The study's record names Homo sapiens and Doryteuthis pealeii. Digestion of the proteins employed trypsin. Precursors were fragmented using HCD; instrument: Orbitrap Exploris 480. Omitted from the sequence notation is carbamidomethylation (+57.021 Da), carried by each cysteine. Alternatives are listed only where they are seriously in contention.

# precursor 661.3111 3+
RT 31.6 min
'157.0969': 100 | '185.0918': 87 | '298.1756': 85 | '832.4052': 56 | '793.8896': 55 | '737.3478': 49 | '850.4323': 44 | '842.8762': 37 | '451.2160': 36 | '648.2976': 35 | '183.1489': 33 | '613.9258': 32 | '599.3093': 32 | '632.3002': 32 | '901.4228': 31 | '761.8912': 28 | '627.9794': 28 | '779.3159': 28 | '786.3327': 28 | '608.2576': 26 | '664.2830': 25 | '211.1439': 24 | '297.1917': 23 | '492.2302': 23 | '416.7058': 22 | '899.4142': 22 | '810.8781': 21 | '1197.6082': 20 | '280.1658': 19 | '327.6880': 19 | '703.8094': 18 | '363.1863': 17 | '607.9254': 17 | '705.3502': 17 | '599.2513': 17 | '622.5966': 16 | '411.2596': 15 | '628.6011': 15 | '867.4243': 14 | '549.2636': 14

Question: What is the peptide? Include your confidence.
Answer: SPIIM[Oxidation]EPAKS[Phospho]PKDESEK
Confidence in the match: 0.99

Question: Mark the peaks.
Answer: 157.0969 = a2, 183.1489 = internal PI-CO, 185.0918 = b2, 211.1439 = internal PI, 280.1658 = b3-H2O, 297.1917 = internal PAK, 298.1756 = b3, 363.1863 = y3, 411.2596 = b4, 416.7058 = y7(2+), 451.2160 = y8-H3PO4(2+), 492.2302 = y4, 599.3093 = y11-H3PO4(2+), 632.3002 = y16(3+), 648.2976 = y11(2+), 703.8094 = y12-H2O(2+), 786.3327 = y13(2+), 793.8896 = y14-H3PO4(2+), 810.8781 = y14-CH4SO(2+), 832.4052 = y7, 842.8762 = y14(2+), 850.4323 = y15-H3PO4(2+), 867.4243 = y15-CH4SO(2+), 899.4142 = y15(2+), 901.4228 = y8-H3PO4, 1197.6082 = y11-H3PO4